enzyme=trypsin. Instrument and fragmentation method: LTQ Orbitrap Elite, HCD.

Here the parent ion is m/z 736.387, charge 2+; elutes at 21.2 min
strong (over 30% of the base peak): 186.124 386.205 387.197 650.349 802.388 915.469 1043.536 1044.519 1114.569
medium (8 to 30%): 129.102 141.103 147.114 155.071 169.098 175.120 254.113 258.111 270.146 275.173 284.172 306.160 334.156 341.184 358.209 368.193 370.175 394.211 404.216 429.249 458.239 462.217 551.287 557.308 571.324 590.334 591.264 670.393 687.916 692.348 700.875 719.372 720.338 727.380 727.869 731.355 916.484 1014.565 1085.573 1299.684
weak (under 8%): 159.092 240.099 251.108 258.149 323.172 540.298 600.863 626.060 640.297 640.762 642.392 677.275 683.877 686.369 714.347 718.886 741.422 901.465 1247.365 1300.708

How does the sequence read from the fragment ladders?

Converting the precursor at m/z 736.387 (2+) to neutral mass gives 1470.759 Da.

y series | from C-terminus | start H2O + H+ (19.018):
y1 175.120: +156.102 = R
y3 387.197: +212.077 = maybe D + P; order not shown
y4 458.239: +71.042 = A
y5 571.324: +113.085 = L/I
y6 731.355: +160.031 = C(+57.02)
y7 802.388: +71.033 = A
y8 915.469: +113.081 = L/I
y9 1043.536: +128.067 = Q
y10 1114.569: +71.033 = A
y11 1299.684: +185.115 = K(+57.02)
Last y -> MH+ (whole peptide): 172.08 = maybe A + T; order not shown

b ladder, starting at 1.007 for a proton, read from the N-terminus:
b? 358.209: +357.202 = residues not identified by this step
b? 429.249: +71.040 = A
b? 557.308: +128.059 = Q
b? 670.393: +113.085 = L/I
b? 741.422: +71.029 = A
b? 901.465: +160.043 = C(+57.02)
b? 1014.565: +113.100 = L/I

Sequence with mass gaps: [gap 172.08]K[Carbamidomethyl]AQLAC[Carbamidomethyl]LA[gap 212.077]R. L = Leu or Ile.

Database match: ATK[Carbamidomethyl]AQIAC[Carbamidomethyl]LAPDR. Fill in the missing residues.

Gap 172.08 -> AT (172.085)
Gap 212.077 -> PD (212.080)
The peptide's calculated mass is 1470.761 Da.

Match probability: 90%
Matched peaks: y1 at 175.120; y3 at 387.197; y4 at 458.239; y5 at 571.324; y6 at 731.355; y7 at 802.388; y8 at 915.469; y9 at 1043.536; y10 at 1114.569; y11 at 1299.684; y11++ at 650.349; y12++ at 700.875; b3 at 358.209; b4 at 429.249; b5 at 557.308; b6 at 670.393; b7 at 741.422; b8 at 901.465; b9 at 1014.565; b10 at 1085.573; y3-NH3 at 370.175; y12-NH3++ at 692.348; b3-NH3 at 341.184; a6 at 642.392; p-H2O++ at 727.380; p-NH3++ at 727.869; internal AP-CO at 141.103; internal AP at 169.098